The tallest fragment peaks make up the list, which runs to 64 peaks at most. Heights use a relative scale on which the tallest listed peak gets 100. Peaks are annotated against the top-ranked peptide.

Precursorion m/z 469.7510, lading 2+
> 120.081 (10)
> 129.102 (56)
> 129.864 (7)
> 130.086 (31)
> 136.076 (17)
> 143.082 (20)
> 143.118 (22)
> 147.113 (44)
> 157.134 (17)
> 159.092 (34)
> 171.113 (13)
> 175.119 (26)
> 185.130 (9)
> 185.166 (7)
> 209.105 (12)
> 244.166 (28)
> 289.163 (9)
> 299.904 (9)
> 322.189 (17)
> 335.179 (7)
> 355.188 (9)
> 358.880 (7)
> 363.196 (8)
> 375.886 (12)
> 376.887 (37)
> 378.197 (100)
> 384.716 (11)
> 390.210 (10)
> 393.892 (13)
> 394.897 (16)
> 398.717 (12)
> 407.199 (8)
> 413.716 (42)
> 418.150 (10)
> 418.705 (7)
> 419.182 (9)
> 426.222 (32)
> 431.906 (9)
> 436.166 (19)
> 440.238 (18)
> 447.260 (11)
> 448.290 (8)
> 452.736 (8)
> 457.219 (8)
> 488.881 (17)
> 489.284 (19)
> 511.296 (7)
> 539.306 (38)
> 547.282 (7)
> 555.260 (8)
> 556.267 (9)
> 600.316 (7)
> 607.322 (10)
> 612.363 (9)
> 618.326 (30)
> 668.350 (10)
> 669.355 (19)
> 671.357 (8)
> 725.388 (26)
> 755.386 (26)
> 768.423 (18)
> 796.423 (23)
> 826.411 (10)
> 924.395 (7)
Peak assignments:
175.12	y1 +R
289.16	y2 +N
426.22	y3 +H
539.31	y4 +L
725.39	y5 +W
363.20	y5++
796.42	y6 +A
398.72	y6++
143.08	b2 +AA
159.09	immonium W
Candidate sequences:
1. AAAWLHNR (99%)
PTMs: none; Calculated mass: 937.4882 Da; Mass error: -0.8 ppm; Precursor neutral mass: 937.487 Da; Residues whose order the peaks leave open: none

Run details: Peptides were generated by digestion with trypsin. Instrument = LTQ Orbitrap Elite; fragmentation = HCD.